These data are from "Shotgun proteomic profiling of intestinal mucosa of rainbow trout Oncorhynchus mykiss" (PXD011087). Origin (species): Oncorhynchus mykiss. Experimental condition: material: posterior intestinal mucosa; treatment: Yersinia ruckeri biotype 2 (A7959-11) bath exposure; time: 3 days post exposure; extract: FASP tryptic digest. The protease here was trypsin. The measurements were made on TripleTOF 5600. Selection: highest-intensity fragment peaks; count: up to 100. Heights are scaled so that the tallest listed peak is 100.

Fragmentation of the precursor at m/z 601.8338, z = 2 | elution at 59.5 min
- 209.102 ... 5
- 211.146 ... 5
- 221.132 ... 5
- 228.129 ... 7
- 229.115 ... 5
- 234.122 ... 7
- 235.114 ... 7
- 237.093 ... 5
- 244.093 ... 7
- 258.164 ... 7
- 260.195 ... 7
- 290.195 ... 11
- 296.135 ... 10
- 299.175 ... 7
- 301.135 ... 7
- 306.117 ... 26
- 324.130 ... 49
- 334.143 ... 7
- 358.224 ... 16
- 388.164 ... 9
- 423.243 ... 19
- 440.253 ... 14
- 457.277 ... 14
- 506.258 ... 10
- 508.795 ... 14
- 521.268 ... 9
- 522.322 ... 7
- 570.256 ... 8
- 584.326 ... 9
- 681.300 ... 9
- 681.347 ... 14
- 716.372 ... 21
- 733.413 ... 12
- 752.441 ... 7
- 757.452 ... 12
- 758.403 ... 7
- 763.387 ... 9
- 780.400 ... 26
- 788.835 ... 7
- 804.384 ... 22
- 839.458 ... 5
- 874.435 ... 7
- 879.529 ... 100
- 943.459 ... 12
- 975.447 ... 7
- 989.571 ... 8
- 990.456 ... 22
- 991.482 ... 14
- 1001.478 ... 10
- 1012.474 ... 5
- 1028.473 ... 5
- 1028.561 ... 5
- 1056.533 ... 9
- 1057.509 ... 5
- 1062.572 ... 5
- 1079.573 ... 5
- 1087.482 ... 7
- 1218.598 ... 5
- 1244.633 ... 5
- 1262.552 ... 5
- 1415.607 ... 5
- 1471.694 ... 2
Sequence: DAHPLFVYLK - near certain, 99%
Precursor mass error: +2.9 ppm
Share of listed intensity explained: 39%
Cleavages seen: 6 of 9
Observed mass: 1201.653 Da
Peak identities: y2 at 260.195 | a3 at 296.135 | b3-H2O at 306.117 | b3 at 324.130 | internal PLFV at 457.277 | y8^2 at 508.795 | y4 at 522.322 | b7 at 780.400 | y7 at 879.529 | b8 at 943.459 | b9 at 1056.533